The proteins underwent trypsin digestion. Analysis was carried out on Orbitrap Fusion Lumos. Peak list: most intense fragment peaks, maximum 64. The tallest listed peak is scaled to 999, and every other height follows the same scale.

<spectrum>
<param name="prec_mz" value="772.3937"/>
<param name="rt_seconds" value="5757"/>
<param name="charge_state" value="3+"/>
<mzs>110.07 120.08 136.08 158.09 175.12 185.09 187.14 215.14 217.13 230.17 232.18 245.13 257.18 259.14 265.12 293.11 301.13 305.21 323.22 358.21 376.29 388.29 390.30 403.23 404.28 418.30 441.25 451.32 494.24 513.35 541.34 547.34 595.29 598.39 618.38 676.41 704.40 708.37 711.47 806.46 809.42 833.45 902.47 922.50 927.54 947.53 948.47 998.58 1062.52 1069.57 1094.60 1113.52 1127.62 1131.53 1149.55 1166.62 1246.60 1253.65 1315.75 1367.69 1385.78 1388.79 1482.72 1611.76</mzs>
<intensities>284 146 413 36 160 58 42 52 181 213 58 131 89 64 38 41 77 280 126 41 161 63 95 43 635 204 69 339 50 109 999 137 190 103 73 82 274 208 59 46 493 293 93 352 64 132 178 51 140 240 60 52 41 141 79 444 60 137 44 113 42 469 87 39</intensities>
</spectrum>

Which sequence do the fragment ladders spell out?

The neutral mass calculated from the precursor m/z 772.3937 and charge 3+ is 2314.159 Da.

Take water plus a proton (19.018) as the start and read the y series from the C-terminus:
y1 175.12: +156.10 = R
y(n) 494.24: +319.12 = residues not identified by this step
y(n) 595.29: +101.05 = T
y(n) 708.37: +113.08 = L/I
y(n) 809.42: +101.05 = T
y(n) 922.50: +113.08 = L/I
y(n) 1069.57: +147.07 = F
y(n) 1166.62: +97.05 = P
y(n) 1253.65: +87.03 = S
y(n) 1367.69: +114.04 = N
y(n) 1482.72: +115.03 = tentatively D
y(n) 1611.76: +129.04 = E
Taking the last y ion from MH+ leaves 703.41 = residues not identified by this step

Reading the b ions from the N-terminus, with a proton (1.007) as the start:
b1 404.28: +403.27 = V with the terminal +304.21
b2 541.34: +137.06 = H
b3 704.40: +163.06 = Y
b4 833.45: +129.05 = E
b5 948.47: +115.02 = tentatively D
b6 1062.52: +114.05 = N
b7 1149.55: +87.03 = S
b8 1246.60: +97.05 = P

The steps fix (tmtpro)-VHYE(115.02 Da)NSPFLTLT(319.12 Da)R, where a mass stands for residues that they leave open. L = Leu or Ile.

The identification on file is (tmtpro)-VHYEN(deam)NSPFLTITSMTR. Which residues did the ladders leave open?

Gap 115.02 -> N(deam) (115.027)
Gap 319.12 -> SMT (319.120)
Whole peptide: calculated 2314.159 Da, measured 2314.159.

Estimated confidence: confident, 98%
Identified fragments:
m/z 541.34: b2
m/z 404.28: b1
m/z 809.42: y7
m/z 1166.62: y10
m/z 136.08: immonium Y
m/z 922.50: y8
m/z 833.45: b4
m/z 110.07: immonium H
m/z 305.21: tag ion
m/z 704.40: b3
m/z 1069.57: y9
m/z 708.37: y6
m/z 595.29: y5
m/z 217.13: internal PF-CO
m/z 948.47: b5
m/z 376.29: a1
m/z 175.12: y1
m/z 120.08: immonium F
m/z 1131.53: b7-H2O
m/z 1062.52: b6
m/z 1253.65: y11
m/z 245.13: internal PF
m/z 1367.69: y12
m/z 513.35: a2
m/z 902.47: b13-H2O²⁺
m/z 1482.72: y13
m/z 676.41: a3
m/z 1149.55: b7
m/z 301.13: internal HY
m/z 259.14: y2-NH3
m/z 1246.60: b8
m/z 185.09: internal SP
m/z 215.14: internal LT
m/z 494.24: y4
m/z 187.14: internal LT-CO
m/z 293.11: internal YE
m/z 358.21: internal PFL
m/z 1611.76: y14
m/z 265.12: internal YE-CO
m/z 158.09: y1-NH3